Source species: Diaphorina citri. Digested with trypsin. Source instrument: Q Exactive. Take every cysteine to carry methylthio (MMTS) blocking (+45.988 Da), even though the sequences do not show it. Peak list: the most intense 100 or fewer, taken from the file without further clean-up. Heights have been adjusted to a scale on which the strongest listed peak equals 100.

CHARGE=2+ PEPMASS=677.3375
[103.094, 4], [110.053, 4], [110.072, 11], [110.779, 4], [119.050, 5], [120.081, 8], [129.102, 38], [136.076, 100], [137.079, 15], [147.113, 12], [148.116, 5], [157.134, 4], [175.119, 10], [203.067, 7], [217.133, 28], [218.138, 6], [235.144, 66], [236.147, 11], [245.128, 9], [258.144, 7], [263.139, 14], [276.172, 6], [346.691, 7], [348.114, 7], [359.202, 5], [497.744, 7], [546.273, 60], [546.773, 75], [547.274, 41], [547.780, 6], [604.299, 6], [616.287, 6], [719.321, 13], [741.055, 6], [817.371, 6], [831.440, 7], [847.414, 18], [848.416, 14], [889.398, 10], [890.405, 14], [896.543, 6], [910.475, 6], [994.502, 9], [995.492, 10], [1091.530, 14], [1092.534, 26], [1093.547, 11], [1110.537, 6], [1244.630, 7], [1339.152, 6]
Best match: YVPFKDEEAQK
Probability: 0.99
Modified residues: none; Monoisotopic mass: 1352.6612 Da; Intensity explained: 69%; Bonds covered: 6 of 10; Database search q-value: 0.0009; Protein match: Nucleolin-like (LOC108252678, A0A3Q0J2D4); Precursor neutral mass: 1352.660 Da
Peak annotations:
120.081	immonium F
129.102	y1-H2O
136.076	immonium Y
137.079	immonium Y iso1
147.113	y1
235.144	a2
236.147	a2 iso1
245.128	b2-H2O
258.144	y2-NH3
263.139	b2
276.172	internal FK
497.744	y8^2
546.273	y9^2
546.773	y9^2 iso1
547.274	y9^2 iso2
547.780	y9^2 iso3
604.299	y5
719.321	y6
847.414	y7
848.416	y7 iso1
1091.530	y9